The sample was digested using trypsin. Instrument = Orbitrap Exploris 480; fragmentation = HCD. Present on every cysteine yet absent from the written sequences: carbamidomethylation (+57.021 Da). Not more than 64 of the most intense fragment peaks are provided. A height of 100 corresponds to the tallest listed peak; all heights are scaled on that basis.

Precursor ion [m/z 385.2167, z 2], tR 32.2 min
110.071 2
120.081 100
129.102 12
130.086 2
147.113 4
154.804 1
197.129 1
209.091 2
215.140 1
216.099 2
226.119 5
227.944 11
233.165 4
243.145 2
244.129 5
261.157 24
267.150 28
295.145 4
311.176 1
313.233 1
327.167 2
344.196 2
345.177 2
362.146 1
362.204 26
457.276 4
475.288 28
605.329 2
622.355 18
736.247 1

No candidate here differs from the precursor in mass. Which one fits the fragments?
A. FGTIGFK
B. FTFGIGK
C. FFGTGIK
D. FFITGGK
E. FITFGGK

(D)

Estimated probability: 99%
Identified fragments: 120.081 [imm F], 267.150 [a2], 475.288 [y5], 362.204 [y4], 261.157 [y3], 622.355 [y6], 129.102 [y1-H2O], 244.129 [y3-NH3], 295.145 [b2], 457.276 [y5-H2O], 147.113 [y1], 344.196 [y4-H2O], 345.177 [y4-NH3], 605.329 [y6-NH3], 216.099 [internal-TGG], 130.086 [y1-NH3], 243.145 [y3-H2O], 215.140 [internal-IT], 197.129 [internal-IT-H2O]